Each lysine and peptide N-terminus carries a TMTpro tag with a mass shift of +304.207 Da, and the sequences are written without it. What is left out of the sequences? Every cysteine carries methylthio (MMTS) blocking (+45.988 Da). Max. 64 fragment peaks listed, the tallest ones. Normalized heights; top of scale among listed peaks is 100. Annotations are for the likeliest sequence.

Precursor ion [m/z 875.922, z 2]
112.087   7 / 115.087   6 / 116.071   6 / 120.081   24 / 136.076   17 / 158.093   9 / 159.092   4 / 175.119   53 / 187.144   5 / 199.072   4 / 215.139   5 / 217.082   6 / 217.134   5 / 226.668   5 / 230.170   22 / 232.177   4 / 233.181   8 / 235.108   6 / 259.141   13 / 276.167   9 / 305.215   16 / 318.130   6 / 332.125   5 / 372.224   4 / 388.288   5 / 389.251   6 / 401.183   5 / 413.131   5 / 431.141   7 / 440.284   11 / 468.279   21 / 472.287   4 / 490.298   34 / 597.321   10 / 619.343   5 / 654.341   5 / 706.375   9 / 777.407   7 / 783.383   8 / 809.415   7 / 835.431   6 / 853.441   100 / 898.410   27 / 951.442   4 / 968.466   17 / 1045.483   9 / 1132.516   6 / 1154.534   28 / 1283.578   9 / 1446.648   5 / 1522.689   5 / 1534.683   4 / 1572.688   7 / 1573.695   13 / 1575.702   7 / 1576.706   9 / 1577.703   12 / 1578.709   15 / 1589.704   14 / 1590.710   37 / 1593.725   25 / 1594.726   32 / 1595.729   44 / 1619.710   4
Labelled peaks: y1 +R = 175.12; y2 +T = 276.17; y3 +L = 389.25; y4 +T = 490.30; y5 +E = 619.34; y6 +S = 706.38; y7 +F = 853.44; y8 +D = 968.47; y10 +GE = 1154.53; y11 +E = 1283.58; b1 +Y = 468.28; b2 +E = 597.32; b3 +G = 654.34; b4 +E = 783.38; b5 +D = 898.41; b6 +F = 1045.48; b7 +S = 1132.52; y1-NH3 = 158.09; y2-NH3 = 259.14; y3-NH3 = 372.22; y4-H2O = 472.29; y7-H2O = 835.43; y8-NH3 = 951.44; a1 = 440.28; TL-CO internal = 187.14; SE-H2O internal = 199.07; TL internal = 215.14; SE internal = 217.08; FS internal = 235.11; SET internal = 318.13; EGED internal = 431.14; R-NH3 immonium = 112.09; F immonium = 120.08; Y immonium = 136.08; tag ion = 305.22
First choice: YEGEDFSETLTR
Match probability: 99%
PTMs: only the fixed ones
Formula: C70[13C]7H116N16[15N]2O28
Monoisotopic mass: 1749.8382 Da
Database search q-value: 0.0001
Protein: Endoplasmic reticulum chaperone BiP (HSPA5, P11021)
Position in protein: 313-324
Precursor neutral mass: 1749.829 Da
Residues the ladder does not order: none

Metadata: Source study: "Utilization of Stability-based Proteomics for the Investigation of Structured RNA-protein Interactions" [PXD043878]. The sample was obtained from Homo sapiens. The sample: strain: LNCaP; material: nuclear lysate. Digestion was done with trypsin. Data were collected with HCD fragmentation on Orbitrap Exploris 480.